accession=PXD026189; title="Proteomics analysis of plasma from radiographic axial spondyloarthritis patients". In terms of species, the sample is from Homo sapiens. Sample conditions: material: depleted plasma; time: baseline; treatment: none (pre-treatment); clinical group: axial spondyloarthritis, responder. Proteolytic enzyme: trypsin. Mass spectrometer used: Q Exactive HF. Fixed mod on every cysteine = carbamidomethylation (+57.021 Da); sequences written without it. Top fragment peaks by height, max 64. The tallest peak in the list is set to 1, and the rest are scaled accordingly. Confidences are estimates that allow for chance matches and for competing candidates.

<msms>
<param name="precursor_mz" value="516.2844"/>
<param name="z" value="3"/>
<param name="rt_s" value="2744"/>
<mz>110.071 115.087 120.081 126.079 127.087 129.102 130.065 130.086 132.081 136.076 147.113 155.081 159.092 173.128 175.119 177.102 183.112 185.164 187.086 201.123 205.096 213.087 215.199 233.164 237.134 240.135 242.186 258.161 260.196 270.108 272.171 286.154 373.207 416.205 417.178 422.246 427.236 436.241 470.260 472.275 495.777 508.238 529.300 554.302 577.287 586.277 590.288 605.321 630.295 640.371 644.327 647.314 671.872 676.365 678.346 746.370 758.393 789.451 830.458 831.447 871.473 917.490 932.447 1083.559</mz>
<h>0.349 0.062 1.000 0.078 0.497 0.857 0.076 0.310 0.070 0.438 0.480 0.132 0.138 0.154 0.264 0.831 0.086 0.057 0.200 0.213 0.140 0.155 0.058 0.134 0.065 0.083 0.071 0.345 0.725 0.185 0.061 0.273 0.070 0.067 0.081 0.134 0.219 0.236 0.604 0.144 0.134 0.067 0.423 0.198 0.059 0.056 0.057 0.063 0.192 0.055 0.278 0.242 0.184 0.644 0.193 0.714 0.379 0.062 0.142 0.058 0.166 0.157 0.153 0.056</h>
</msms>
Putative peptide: GFPRGDKLFGPDLK
Confidence in the match: 99%
Competing matches: none in contention
PTMs: none
Calculated mass: 1545.8304 Da
Explained intensity: 59%
Cleavages seen: 8 of 13
Source protein: Alpha-2-antiplasmin (SERPINF2, P08697)
Species: Homo sapiens
Measured neutral mass: 1545.831 Da
Annotated peaks: 120.081 = immonium F, 129.102 = y1-H2O, 177.102 = a2, 260.196 = y2, 676.365 = y6, 127.087 = int GP-CO, 147.113 = y1, 529.300 = y5, 758.393 = b7, 130.086 = y1-NH3, 644.327 = b12++, 436.241 = b8++, 427.236 = b8-H2O++, 187.086 = b2-H2O, 554.302 = int PRGDK, 630.295 = b6, 270.108 = int GPD, 671.872 = y12++, 871.473 = b8, 213.087 = int PD, 472.275 = y4, 205.096 = b2, 155.081 = int GP, 417.178 = int FGPD, 242.186 = y2-H2O, 789.451 = y7